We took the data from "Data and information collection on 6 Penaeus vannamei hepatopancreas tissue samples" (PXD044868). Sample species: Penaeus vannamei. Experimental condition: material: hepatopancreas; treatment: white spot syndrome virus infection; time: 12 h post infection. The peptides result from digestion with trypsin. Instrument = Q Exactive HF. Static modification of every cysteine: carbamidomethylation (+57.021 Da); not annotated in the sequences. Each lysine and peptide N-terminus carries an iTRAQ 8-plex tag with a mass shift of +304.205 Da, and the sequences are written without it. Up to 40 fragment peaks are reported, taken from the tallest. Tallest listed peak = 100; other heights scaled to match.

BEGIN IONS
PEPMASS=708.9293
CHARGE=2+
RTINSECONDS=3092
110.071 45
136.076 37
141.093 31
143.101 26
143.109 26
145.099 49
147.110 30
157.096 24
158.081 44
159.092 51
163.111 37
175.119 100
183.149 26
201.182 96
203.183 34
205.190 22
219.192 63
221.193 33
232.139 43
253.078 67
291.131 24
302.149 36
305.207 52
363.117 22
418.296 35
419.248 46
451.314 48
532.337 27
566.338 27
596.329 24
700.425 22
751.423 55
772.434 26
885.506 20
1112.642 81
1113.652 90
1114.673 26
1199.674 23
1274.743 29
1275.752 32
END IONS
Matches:
- NLIQGLIEGR (confidence 99%)
Mods: only the fixed ones
Chemical formula: C55[13C]7H109N18[15N]O18
Calculated monoisotopic mass: 1415.8403 Da
Mass error: +2.6 ppm
Matched intensity: 17%
Observed mass: 1415.844 Da
Residues the ladder does not order: Q4-E8
What each peak is:
ion	m/z
y1	175.119
y2	232.139
y7	772.434
y8	885.506
b1	419.248
b2	532.337
precursor-NH3++	700.425